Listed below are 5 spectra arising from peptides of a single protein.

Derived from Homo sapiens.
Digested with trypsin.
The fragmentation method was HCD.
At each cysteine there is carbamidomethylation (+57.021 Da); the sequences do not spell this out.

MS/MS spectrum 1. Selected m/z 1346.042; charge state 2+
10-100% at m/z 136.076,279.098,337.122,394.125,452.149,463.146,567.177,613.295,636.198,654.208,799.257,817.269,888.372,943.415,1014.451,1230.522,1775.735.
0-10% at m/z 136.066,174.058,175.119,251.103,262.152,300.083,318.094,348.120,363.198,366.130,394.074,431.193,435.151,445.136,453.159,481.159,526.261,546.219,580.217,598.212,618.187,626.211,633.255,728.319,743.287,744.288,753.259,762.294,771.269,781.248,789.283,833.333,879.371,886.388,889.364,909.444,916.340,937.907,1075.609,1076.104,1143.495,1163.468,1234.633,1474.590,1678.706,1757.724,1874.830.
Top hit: [+42.0106]-MYDDSYVPGFEDSEAGSADSYTSR (prob. 99%)
Fragment assignments: 1775.74: y17, 636.20: b5-H2O, 799.26: b6-H2O, 654.21: b5, 888.37: y17^2, 394.13: int(YDD), 567.18: b4, 337.12: b2, 613.30: y5, 136.08: Y immonium, 943.42: y9, 452.15: b3, 1014.45: y10, 279.10: int(YD), 1230.52: y12, 817.27: b6, 937.91: y18^2, 481.16: int(YDDS), 916.34: b7, 363.20: y3, 728.32: y6, 1474.59: y14, 546.22: int(PGFED), 626.21: a5, 879.37: y17-H2O^2, 886.39: y8, 1757.72: y17-H2O, 318.09: int(DDS), 1143.50: y11, 431.19: int(PGFE), 300.08: int(DDS-H2O), 526.26: y4, 175.12: y1, 262.15: y2, 348.12: int(DSY-H2O), 174.06: b1, 251.10: int(SY), 633.26: int(PGFEDS), 366.13: int(DSY)

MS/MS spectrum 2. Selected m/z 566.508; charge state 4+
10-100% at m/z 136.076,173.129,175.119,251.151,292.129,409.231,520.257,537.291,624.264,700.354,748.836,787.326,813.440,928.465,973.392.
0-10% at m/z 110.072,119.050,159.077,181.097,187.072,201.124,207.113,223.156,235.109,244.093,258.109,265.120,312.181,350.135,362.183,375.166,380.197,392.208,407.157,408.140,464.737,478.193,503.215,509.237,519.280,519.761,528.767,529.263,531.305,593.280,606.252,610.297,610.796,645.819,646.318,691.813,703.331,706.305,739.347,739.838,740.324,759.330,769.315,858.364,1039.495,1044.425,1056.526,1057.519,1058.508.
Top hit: HLEEDYADAYQDLYQPHR (prob. 99%)
Fragment assignments: 136.08: Y immonium, 624.26: b5, 409.23: y3, 787.33: b6, 700.35: y5, 928.47: y7, 537.29: y4, 251.15: b2, 175.12: y1, 973.39: b8, 813.44: y6, 292.13: int(YQ), 759.33: a6, 187.07: int(AD), 703.33: y11^2, 519.76: y8-H2O^2, 610.80: y9^2 M+1, 509.24: b4, 1056.53: y8, 407.16: int(YQD), 610.30: y9^2, 1044.43: b9, 350.14: int(DYA), 110.07: H immonium, 223.16: a2, 858.36: b7, 207.11: int(YA-CO), 362.18: b3-H2O, 159.08: int(AD-CO), 464.74: y7^2, 606.25: b5-H2O, 769.32: b6-H2O, 528.77: y8^2, 380.20: b3, 244.09: int(QD), 646.32: y10^2 M+1, 1039.50: y8-NH3, 312.18: y2, 645.82: y10^2, 408.14: int(EDY), 258.11: int(ADA), 519.28: y4-H2O, 478.19: b8-H2O^2, 392.21: y3-NH3, 235.11: int(YA)

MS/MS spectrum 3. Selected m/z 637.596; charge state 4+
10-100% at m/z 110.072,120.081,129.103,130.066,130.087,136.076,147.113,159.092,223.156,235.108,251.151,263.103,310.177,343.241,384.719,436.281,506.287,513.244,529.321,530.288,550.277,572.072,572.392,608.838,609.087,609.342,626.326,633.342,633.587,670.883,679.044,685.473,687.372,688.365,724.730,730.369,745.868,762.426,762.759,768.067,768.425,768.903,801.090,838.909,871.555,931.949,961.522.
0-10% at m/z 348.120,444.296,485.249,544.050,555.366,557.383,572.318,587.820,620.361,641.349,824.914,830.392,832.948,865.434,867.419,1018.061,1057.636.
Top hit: DFLHIKEKYSNDWWIGRLVK (prob. 99%)
Fragment assignments: 159.09: W immonium, 685.47: y6, 572.39: y5, 235.11: a2, 136.08: Y immonium, 762.76: y18^3 M+1, 838.91: b13^2, 745.87: b12^2, 871.56: y7, 724.73: y17^3, 263.10: b2, 762.43: y18^3, 129.10: y1-H2O, 147.11: y1, 768.90: y12^2, 513.24: b4, 529.32: y8^2, 251.15: int(LH), 110.07: H immonium, 130.09: y1-NH3, 120.08: F immonium, 931.95: b14^2, 609.09: y19^4 M+1, 633.34: p-NH3^4, 609.34: y19^4 M+2, 633.59: p-NH3^4 M+1, 608.84: y19^4, 687.37: y11^2, 626.33: b5, 679.04: y16^3, 506.29: b8^2, 343.24: y6^2, 436.28: y7^2, 223.16: int(LH-CO), 801.09: b19^3, 961.52: y15^2, 572.07: y18^4, 768.07: b18^3, 730.37: b17^3, 572.32: y18^4 M+1, 830.39: b13-NH3^2, 832.95: y13^2, 1018.06: y16^2, 555.37: y5-NH3, 587.82: b9^2, 1057.64: y8, 641.35: y15^3, 485.25: a4

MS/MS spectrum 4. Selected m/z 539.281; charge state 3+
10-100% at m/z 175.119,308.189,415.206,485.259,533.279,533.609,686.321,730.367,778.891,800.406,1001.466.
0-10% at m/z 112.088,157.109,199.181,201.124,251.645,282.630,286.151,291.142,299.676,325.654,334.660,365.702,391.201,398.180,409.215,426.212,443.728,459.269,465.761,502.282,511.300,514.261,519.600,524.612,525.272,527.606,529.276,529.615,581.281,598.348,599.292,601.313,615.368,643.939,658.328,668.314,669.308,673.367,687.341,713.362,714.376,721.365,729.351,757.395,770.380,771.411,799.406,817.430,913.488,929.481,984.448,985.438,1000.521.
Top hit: RSGNPSSLSDIGNRR (prob. 99%)
Fragment assignments: 308.19: y5^2, 533.61: p-NH3^3, 1001.47: b10, 730.37: y14^2, 533.28: p-H2O^3, 415.21: b4, 485.26: y4-NH3, 800.41: y7-NH3, 686.32: b7, 175.12: y1, 601.31: y11^2, 721.37: b14^2, 668.31: b7-H2O, 334.66: b7-H2O^2, 713.36: y6-NH3, 984.45: b10-NH3, 598.35: y5-NH3, 799.41: b8, 112.09: R-NH3 immonium, 291.14: b6-H2O^2, 817.43: y7, 599.29: b6, 502.28: y4, 1000.52: y9-NH3, 157.11: y1-H2O, 365.70: y6^2, 251.65: y4^2, 615.37: y5, 409.22: y7^2, 398.18: b4-NH3, 771.41: a8, 658.33: a7, 443.73: b9^2, 299.68: y5-NH3^2, 581.28: b6-H2O, 391.20: b8-H2O^2, 201.12: int(SL), 913.49: y8-NH3, 465.76: y8^2

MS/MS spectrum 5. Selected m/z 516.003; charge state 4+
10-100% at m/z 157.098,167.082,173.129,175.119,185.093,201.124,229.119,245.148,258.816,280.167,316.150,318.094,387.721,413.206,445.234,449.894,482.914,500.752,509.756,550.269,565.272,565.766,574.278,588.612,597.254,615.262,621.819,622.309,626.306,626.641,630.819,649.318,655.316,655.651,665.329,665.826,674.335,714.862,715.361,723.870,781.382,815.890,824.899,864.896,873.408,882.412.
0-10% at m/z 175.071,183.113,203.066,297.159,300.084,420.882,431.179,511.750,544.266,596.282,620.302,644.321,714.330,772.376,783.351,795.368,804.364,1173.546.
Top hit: PSLDSDVSLEEDRESARR (prob. 99%)
Fragment assignments: 173.13: int(SL-CO), 674.34: y11^2, 882.41: y15^2, 655.65: y17^3 M+1, 655.32: y17^3, 175.12: y1, 665.83: y11-NH3^2, 626.64: y16^3 M+1, 615.26: b6, 665.33: y11-H2O^2, 630.82: y10^2, 588.61: y15^3, 626.31: y16^3, 574.28: y9^2, 157.10: a2, 185.09: b2, 824.90: y14^2, 873.41: y15-H2O^2, 550.27: y14^3, 387.72: y6^2, 201.12: int(SL), 815.89: y14-H2O^2, 723.87: y12^2, 449.89: y11^3, 413.21: b4, 482.91: y12^3, 781.38: y13^2, 715.36: y12-NH3^2, 621.82: y10-H2O^2, 565.77: y9-NH3^2, 565.27: y9-H2O^2, 258.82: y6^3, 714.86: y12-H2O^2, 229.12: int(LD), 509.76: y8^2, 167.08: b2-H2O, 597.25: b6-H2O, 622.31: y10-NH3^2, 318.09: int(DSD), 280.17: b3-H2O, 316.15: int(SLD), 245.15: y4^2, 445.23: y7^2, 500.75: y8-H2O^2, 203.07: int(DS), 772.38: y13-H2O^2, 431.18: int(LDSD), 300.08: int(DSD-H2O), 511.75: p-NH3^4, 714.33: b7, 183.11: int(SL-H2O), 420.88: y10^3, 175.07: int(DS-CO), 297.16: y7^3, 783.35: b8-H2O

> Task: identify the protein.
Voltage-dependent L-type calcium channel subunit beta-3 (CACNB3, P54284).

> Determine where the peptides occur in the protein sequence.
MYDDSYVPGFEDSEAGSADSYTSR (1-24), PSLDSDVSLEEDRESARR (25-42), DFLHIKEKYSNDWWIGRLVK (91-110), RSGNPSSLSDIGNRR (137-151), HLEEDYADAYQDLYQPHR (424-441).

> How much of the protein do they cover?
Out of 484 residues, 95; that is 20%.